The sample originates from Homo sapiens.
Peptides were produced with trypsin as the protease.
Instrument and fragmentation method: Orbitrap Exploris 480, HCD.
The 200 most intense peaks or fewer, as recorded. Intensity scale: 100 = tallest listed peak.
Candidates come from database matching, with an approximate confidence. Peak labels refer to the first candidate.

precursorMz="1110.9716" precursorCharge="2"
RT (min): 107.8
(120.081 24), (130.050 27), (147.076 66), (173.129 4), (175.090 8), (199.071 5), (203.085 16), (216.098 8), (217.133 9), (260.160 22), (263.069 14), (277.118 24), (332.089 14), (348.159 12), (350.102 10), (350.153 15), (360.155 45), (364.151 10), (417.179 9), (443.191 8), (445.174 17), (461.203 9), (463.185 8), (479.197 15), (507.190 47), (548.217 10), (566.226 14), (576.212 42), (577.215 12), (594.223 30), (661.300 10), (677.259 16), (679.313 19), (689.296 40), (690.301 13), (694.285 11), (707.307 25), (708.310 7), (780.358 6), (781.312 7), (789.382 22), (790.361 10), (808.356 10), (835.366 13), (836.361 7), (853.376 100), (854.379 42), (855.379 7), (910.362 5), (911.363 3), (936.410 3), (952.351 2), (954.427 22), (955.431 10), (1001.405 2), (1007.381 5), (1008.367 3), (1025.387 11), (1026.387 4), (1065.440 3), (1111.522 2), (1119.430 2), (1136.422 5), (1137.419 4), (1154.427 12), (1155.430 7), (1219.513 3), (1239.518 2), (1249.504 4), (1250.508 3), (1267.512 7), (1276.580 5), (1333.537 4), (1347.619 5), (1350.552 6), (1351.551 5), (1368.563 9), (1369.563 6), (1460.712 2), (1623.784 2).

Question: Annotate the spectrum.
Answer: imm. F = 120.081; y1-NH3 = 130.050; y1 = 147.076; a2 = 175.090; b2 = 203.085; SQ internal = 216.098; y2 = 260.160; DM[Oxidation] internal = 263.069; FE internal = 277.118; DM[Oxidation]S-H2O internal = 332.089; M[Oxidation]SI internal = 348.159; DM[Oxidation]S internal = 350.102; b3 = 350.153; PFD internal = 360.155; FES internal = 364.151; TPFD internal = 461.203; DM[Oxidation]SI internal = 463.185; b4 = 479.197; PFDM[Oxidation] internal = 507.190; b5-H2O = 548.217; b5 = 566.226; PFDM[Oxidation]S internal = 594.223; b6-NH3 = 677.259; b6 = 694.285; PFDM[Oxidation]SI internal = 707.307; PFDM[Oxidation]SI internal M+1 = 708.310; b7 = 781.312; y7-CH4SO = 789.382; y7-H2O = 835.366; y7 = 853.376; y7 M+1 = 854.379; y7 M+2 = 855.379; b8 = 910.362; b8 M+1 = 911.363; y8-H2O = 936.410; y8 = 954.427; y8 M+1 = 955.431; b9-H2O = 1007.381; b9-NH3 = 1008.367; b9 = 1025.387; b9 M+1 = 1026.387; b10-H2O = 1136.422; b10-H2O M+1 = 1137.419; b10 = 1154.427; b10 M+1 = 1155.430; a11 = 1239.518; b11-H2O = 1249.504; b11-H2O M+1 = 1250.508; b11 = 1267.512; b12-H2O = 1350.552; b12-H2O M+1 = 1351.551; b12 = 1368.563; b12 M+1 = 1369.563

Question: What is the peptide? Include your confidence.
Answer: AMFESQSEDELTPFDM[Oxidation]SIQ
Reliability: probable, 90%
Not ruled out: AMFESQSEDELTP[Oxidation]FDMSIQ - unlikely, 5%
Too few site-determining ions to place the modification firmly.

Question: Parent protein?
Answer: X-ray repair cross-complementing protein 6 (XRCC6, P12956), residues 47 to 65.

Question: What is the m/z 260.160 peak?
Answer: What appears at m/z 260.160 is y2, namely the last 2 residues (IQ), charge 1+.

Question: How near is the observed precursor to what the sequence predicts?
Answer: Error in ppm: +2.2 (calculated m/z 1110.9692).

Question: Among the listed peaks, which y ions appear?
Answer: y1, y2, y7 and y8.